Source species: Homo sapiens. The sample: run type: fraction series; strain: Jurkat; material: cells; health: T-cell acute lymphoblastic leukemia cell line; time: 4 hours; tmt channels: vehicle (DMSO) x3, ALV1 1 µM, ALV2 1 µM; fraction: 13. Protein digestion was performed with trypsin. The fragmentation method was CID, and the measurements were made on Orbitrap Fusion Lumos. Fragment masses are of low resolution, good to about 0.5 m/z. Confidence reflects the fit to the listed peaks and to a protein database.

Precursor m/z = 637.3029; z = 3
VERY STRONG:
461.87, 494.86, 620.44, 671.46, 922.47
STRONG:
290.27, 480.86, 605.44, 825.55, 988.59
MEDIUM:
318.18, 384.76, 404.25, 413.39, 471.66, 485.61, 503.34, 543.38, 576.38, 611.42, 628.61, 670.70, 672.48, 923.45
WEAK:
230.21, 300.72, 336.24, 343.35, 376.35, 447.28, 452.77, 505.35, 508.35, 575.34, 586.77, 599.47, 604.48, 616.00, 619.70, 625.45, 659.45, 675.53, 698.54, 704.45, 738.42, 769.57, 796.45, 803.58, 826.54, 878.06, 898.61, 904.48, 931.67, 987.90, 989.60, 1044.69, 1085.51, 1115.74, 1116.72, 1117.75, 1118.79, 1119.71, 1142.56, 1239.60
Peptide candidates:
#1 (tmt)-DGTPAPGYPSYQQYH 0.99
Monoisotopic mass: 1908.8845 Da
Intensity explained: 76%
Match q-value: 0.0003
Source protein: Mitochondrial import inner membrane translocase subunit Tim17-B (TIMM17B, O60830)
Protein's organism: Homo sapiens
Neutral mass: 1908.887 Da
Order not fixed by the main ion series: D1-T3, P4-A5, P9-S10, Q13-Y14
Matched peaks:
b7 2+ or y6 2+ 413.39
y3 447.28
y7 2+ 461.87
b8 2+ 494.86
b3 503.34
y8 2+ or b9 2+ 543.38
y4 575.34
y10 2+ 620.44
b11-H2O 2+ 659.45
b5 671.46
b5 iso1 672.48
y5 738.42
b7 or y6 825.55
b14 2+ 878.06
y7-H2O 904.48
y7 922.47
y7 iso1 923.45
b8 988.59
b8 iso1 989.60
y8 1085.51
y9 1142.56
y10 1239.60